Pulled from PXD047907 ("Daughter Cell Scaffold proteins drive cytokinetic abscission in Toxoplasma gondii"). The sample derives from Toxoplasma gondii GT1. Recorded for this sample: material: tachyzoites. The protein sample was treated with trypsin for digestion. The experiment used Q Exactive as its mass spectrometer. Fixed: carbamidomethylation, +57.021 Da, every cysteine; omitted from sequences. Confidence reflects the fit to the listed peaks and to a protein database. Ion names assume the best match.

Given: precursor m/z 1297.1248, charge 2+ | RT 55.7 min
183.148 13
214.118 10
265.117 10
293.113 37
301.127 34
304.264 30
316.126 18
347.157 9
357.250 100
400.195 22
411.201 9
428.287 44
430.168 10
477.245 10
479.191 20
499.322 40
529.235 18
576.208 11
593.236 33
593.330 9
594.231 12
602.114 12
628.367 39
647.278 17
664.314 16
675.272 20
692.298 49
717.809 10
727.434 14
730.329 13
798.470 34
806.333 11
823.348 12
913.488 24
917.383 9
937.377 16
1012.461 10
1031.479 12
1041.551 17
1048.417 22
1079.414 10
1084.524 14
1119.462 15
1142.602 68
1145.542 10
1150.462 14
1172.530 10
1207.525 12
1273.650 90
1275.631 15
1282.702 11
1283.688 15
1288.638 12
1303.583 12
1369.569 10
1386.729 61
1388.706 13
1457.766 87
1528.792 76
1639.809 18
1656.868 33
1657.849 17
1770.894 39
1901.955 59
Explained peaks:
357.250 y3
428.287 y4
499.322 y5
628.367 y6
727.434 y7
798.470 y8
913.488 y9
1041.551 y10
1142.602 y11
1273.650 y12
1386.729 y13
1457.766 y14
1528.792 y15
1656.868 y16
1770.894 y17
1901.955 y18
293.113 b2
479.191 b3
593.236 b4
692.298 b5
823.348 b6
937.377 b7
1207.525 b10
1639.809 y16-NH3
576.208 b4-NH3
675.272 b5-NH3
806.333 b6-NH3
1048.417 b8-NH3
1119.462 b9-NH3
1303.583 b11-NH3
265.117 a2
214.118 int NV
301.127 int WN
400.195 int WNV
Peptide: YEWNVMNQAALMTQDAVEAAPIK, 99%
Chemical formula: C114H177N29O36S2 | Error: -0.1 ppm | Intensity explained: 75% | Bonds covered: 19 of 22 | Protein: Alanine--tRNA ligase (TGGT1_219540, S7WHV1) | Measured neutral mass: 2592.235 Da | Residues the ladder does not order: Y1-E2, P21-K23